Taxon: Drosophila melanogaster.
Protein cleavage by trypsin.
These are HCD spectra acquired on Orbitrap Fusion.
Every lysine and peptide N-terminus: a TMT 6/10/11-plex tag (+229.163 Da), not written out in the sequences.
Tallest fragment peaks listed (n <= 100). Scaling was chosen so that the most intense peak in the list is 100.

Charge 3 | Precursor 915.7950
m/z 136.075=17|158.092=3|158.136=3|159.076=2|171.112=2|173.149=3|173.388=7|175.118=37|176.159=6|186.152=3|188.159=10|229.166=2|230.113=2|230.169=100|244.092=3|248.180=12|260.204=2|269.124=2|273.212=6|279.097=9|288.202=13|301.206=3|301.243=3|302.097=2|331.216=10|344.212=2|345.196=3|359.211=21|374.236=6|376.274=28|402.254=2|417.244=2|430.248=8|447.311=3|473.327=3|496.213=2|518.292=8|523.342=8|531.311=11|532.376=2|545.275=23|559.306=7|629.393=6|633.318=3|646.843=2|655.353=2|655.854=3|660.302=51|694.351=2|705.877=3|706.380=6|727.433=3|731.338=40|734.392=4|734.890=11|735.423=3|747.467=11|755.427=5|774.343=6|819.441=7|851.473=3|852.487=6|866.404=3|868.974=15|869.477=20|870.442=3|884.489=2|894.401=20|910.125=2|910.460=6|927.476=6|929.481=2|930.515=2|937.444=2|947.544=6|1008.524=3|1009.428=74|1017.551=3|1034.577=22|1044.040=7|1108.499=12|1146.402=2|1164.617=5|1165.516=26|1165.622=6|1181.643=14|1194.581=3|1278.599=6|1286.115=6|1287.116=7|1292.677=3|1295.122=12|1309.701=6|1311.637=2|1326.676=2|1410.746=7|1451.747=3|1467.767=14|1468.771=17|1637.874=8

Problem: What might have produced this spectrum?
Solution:
#1 EADDAYDVGIGTQFSAETNKR	0.99

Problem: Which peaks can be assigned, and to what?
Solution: 136.08 immonium Y, 158.09 y(1)-NH3, 159.08 int GT, 171.11 int GI, 175.12 y(1), 230.11 int TQ, 230.17 cleaved tag, 279.10 int YD, 302.10 int ADD, 331.22 a(1), 359.21 b(1), 374.24 y(4)++, 402.25 a(2), 430.25 b(2), 532.38 y(2), 545.28 b(3), 629.39 y(3)-NH3, 646.84 y(9)-NH3++, 655.35 y(9)++, 655.85 y(9)++ iso1, 660.30 b(4), 705.88 y(10)++, 731.34 b(5), 734.39 y(11)++, 747.47 y(4), 819.44 y(13)++, 866.40 a(6), 868.97 y(14)++, 869.48 y(14)++ iso1, 894.40 b(6), 910.13 p-NH3+++, 910.46 p-NH3+++ iso1, 930.52 y(6)-NH3, 947.54 y(6), 1009.43 b(7), 1017.55 y(7)-NH3, 1034.58 y(7), 1108.50 b(8), 1164.62 y(8)-NH3, 1165.52 b(9), 1165.62 y(8)-NH3 iso1, 1181.64 y(8), 1278.60 b(10), 1292.68 y(9)-NH3, 1309.70 y(9), 1410.75 y(10), 1467.77 y(11), 1468.77 y(11) iso1, 1637.87 y(13)

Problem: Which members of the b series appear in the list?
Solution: b1, b2, b3, b4, b5, b6, b7, b8, b9 and b10.

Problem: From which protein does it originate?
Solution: GM02612p (Dmel\CG7974, Q9W0A9), residues 101 to 121.